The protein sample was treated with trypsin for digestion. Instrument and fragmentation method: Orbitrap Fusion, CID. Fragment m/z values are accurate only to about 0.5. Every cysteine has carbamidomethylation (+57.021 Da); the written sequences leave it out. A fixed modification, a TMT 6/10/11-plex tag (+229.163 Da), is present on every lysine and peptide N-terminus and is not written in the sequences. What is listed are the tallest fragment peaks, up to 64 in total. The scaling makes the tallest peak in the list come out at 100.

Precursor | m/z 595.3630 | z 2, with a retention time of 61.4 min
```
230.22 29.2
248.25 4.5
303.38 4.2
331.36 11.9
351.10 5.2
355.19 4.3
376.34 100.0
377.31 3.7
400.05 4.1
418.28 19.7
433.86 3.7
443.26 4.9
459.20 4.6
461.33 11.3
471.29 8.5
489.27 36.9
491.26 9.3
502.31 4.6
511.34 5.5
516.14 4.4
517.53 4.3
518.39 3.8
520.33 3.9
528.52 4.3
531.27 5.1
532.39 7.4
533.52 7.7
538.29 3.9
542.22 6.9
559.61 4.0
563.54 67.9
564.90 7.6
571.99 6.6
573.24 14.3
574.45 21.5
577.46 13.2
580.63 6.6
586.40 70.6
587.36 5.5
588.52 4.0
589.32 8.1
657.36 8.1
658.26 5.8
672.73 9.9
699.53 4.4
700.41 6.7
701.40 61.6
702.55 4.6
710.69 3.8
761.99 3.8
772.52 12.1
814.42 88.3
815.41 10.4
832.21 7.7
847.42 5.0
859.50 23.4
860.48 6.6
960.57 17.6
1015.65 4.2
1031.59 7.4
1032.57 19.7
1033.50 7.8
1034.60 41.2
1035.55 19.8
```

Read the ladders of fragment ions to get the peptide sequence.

The precursor m/z of 595.3630 at charge 2+ translates to a neutral mass of 1188.711 Da.

With water plus a proton (19.018) as the starting point, the y ladder from the C-terminus reads:
y1 376.34: +357.32 = K(+229.16)
y2 491.26: +114.92 = D
y4 701.40: +210.14 = a mass that would fit L/I + P
y5 772.52: +71.12 = A
y6 859.50: +86.98 = S
Step from the final y ion to the whole peptide (MH+): 330.22 = T with the terminal +229.16

b fragments, read from the N-terminus, starting with one proton (1.007):
b1 331.36: +330.35 = T with the terminal +229.16
b2 418.28: +86.92 = S
b3 489.27: +70.99 = A
b5 699.53: +210.26 = a mass that would fit L/I + P
b6 814.42: +114.89 = D
What is left from the last b ion to MH+ less water: 357.29 = K(+229.16)

From these steps alone: TSA<gap 210.26>DK.

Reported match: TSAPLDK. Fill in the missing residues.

PL weighs 210.137, for the gap of 210.26.
Total: 1188.712 Da calculated, 1188.711 Da from the precursor.

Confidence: high
Fragment ions:
m/z 376.34: y1
m/z 814.42: b6
m/z 701.40: y4
m/z 489.27: b3
m/z 859.50: y6
m/z 418.28: b2
m/z 772.52: y5
m/z 331.36: b1
m/z 461.33: a3
m/z 815.41: b6 M+1
m/z 491.26: y2
m/z 471.29: b3-H2O
m/z 860.48: y6 M+1
m/z 702.55: y4 M+1
m/z 699.53: b5
m/z 377.31: y1 M+1